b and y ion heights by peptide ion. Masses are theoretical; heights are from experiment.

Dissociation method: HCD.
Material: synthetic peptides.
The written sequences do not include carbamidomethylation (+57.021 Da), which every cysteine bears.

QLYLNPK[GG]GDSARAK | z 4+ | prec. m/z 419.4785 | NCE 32
	147.113 | 6 [y1]
	218.150 | 2 [y2]
	242.150 | 10 [b2]
	266.664 | 25 [y5++]
	324.177 | 4 [y6++]
	348.525 | 40 [y9+++]
	352.688 | 24 [y7++]
	374.251 | 4 [y3]
	405.213 | 17 [b3]
	445.288 | 5 [y4]
	473.757 | 13 [y8++]
	518.297 | 2 [b4]
	522.283 | 100 [y9++]
	532.320 | 25 [y5]
	579.305 | 8 [y10++]
	635.847 | 2 [y11++]
	647.347 | 6 [y6]
	704.369 | 41 [y7]
	946.506 | 6 [y8]
	1043.559 | 4 [y9]

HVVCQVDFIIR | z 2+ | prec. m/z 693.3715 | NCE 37
	175.119 | 21 [y1]
	237.135 | 61 [b2]
	288.203 | 4 [y2]
	336.203 | 7 [b3]
	401.287 | 4 [y3]
	496.234 | 1 [b4]
	548.355 | 46 [y4]
	624.292 | 2 [b5]
	663.382 | 8 [y5]
	762.451 | 8 [y6]
	838.388 | 3 [b7]
	890.509 | 10 [y7]
	985.456 | 2 [b8]
	1050.540 | 35 [y8]
	1149.609 | 100 [y9]
	1248.677 | 26 [y10]

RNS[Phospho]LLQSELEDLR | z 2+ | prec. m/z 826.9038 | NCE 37
	175.119 | 17 [y1]
	271.151 | 7 [b2]
	288.203 | 100 [y2]
	403.230 | 4 [y3]
	645.357 | 5 [y5]
	664.318 | 2 [b5]
	774.399 | 2 [y6]
	792.376 | 2 [b6]
	861.431 | 6 [y7]
	989.490 | 5 [y8]
	1008.451 | 1 [b8]
	1102.574 | 7 [y9]
	1215.658 | 7 [y10]
	1250.578 | 11 [b10]
	1365.605 | 2 [b11]

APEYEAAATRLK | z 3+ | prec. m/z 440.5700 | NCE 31
	147.113 | 28 [y1]
	169.097 | 23 [b2]
	259.176 | 6 [y4++]
	260.197 | 9 [y2]
	294.695 | 25 [y5++]
	298.140 | 9 [b3]
	330.214 | 19 [y6++]
	365.732 | 19 [y7++]
	416.298 | 13 [y3]
	430.253 | 15 [y8++]
	461.203 | 6 [b4]
	511.785 | 45 [y9++]
	517.346 | 64 [y4]
	530.757 | 2 [b10++]
	576.306 | 45 [y10++]
	587.299 | 4 [b11++]
	588.383 | 100 [y5]
	590.246 | 42 [b5]
	624.833 | 42 [y11++]
	659.420 | 62 [y6]
	661.283 | 23 [b6]
	730.457 | 49 [y7]
	732.320 | 4 [b7]
	859.500 | 21 [y8]
	1022.563 | 11 [y9]
	1151.605 | 2 [y10]

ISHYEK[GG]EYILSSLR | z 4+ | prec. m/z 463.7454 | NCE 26
	175.119 | 4 [y1]
	201.123 | 2 [b2]
	231.637 | 3 [y4++]
	288.179 | 3 [y5++]
	288.203 | 3 [y2]
	338.182 | 2 [b3]
	375.235 | 20 [y3]
	388.849 | 1 [b8+++]
	426.253 | 3 [y7++]
	426.544 | 1 [b9+++]
	436.717 | 1 [b6++]
	462.267 | 100 [y4]
	501.246 | 6 [b4]
	575.351 | 43 [y5]
	580.297 | 2 [y13+++]
	582.770 | 27 [b8++]
	630.288 | 8 [b5]
	639.312 | 24 [b9++]
	688.435 | 3 [y6]
	695.854 | 1 [b10++]
	872.426 | 2 [b6]
	1001.469 | 5 [b7]
	1164.532 | 4 [b8]

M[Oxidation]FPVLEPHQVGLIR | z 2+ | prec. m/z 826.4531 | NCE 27
	175.119 | 6 [y1]
	288.203 | 2 [y2]
	295.111 | 22 [b2]
	392.164 | 6 [b3]
	458.309 | 8 [y4]
	460.277 | 9 [y8++]
	491.232 | 13 [b4]
	524.799 | 2 [y9++]
	557.377 | 6 [y5]
	581.341 | 8 [y10++]
	604.316 | 9 [b5]
	630.875 | 2 [y11++]
	679.401 | 100 [y12++]
	685.436 | 6 [y6]
	733.359 | 11 [b6]
	752.935 | 4 [y13++]
	822.494 | 4 [y7]
	919.547 | 99 [y8]
	1048.590 | 29 [y9]
	1095.529 | 2 [b9]
	1161.674 | 23 [y10]
	1260.742 | 5 [y11]
	1357.795 | 39 [y12]